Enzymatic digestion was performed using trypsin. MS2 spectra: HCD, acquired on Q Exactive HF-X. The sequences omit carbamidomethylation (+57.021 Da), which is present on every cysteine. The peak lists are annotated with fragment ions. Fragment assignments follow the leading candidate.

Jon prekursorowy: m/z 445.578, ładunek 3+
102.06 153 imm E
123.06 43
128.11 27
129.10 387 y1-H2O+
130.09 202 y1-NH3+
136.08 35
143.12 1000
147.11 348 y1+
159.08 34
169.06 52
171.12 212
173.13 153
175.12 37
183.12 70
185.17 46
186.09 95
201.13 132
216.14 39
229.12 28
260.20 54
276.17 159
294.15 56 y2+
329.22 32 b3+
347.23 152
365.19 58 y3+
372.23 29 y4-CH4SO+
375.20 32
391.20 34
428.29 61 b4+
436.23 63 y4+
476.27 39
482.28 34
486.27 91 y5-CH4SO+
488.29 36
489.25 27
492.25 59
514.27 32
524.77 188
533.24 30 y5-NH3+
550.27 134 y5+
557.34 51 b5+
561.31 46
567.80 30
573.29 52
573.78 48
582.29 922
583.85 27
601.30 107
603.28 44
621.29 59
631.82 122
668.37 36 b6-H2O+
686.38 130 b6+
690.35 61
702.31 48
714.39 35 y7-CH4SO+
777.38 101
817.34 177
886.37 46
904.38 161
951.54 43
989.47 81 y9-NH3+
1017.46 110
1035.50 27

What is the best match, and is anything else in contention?
KVTVEEVNAAM[Oxidation]K (confidence 99%)

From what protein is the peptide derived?
Glyceraldehyde-3-phosphate dehydrogenase (gap, A0A2R7ZY66, Carnobacterium divergens), residues 252 to 263; the same sequence is also encoded elsewhere (other genes: 2).

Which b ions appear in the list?
b3, b4, b5 and b6.

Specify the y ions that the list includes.
y1, y2, y3, y4 and y5.